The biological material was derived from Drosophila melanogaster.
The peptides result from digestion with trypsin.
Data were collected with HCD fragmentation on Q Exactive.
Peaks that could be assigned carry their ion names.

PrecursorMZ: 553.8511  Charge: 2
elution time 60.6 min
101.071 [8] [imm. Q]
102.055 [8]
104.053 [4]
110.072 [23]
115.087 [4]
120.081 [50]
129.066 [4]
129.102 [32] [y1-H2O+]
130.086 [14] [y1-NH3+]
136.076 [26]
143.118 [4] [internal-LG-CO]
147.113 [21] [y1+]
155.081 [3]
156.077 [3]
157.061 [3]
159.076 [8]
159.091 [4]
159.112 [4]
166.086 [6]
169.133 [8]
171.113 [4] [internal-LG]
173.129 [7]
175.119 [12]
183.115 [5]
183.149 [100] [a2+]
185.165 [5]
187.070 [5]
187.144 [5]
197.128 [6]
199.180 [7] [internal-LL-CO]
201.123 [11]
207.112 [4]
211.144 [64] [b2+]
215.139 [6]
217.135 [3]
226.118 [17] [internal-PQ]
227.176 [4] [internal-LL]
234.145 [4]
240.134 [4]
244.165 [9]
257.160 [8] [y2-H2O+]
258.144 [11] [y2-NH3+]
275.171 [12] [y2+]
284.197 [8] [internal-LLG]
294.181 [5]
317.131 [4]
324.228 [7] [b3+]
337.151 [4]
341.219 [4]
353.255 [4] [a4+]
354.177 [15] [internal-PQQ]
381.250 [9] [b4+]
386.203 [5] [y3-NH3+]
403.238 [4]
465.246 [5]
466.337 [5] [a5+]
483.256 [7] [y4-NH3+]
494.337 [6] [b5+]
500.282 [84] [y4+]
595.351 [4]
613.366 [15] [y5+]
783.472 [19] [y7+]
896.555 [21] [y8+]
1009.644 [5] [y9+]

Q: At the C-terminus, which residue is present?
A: The residue is lysine (K).

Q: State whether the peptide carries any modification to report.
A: No, none to report.

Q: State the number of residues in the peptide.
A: A total of 10 residues.

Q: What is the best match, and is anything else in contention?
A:
1) PLLGILPQQK, probability 99%

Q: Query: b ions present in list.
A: b2, b3, b4 and b5.

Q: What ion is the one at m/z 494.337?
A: m/z 494.337 represents b5+, namely the first 5 residues (PLLGI), charge 1+.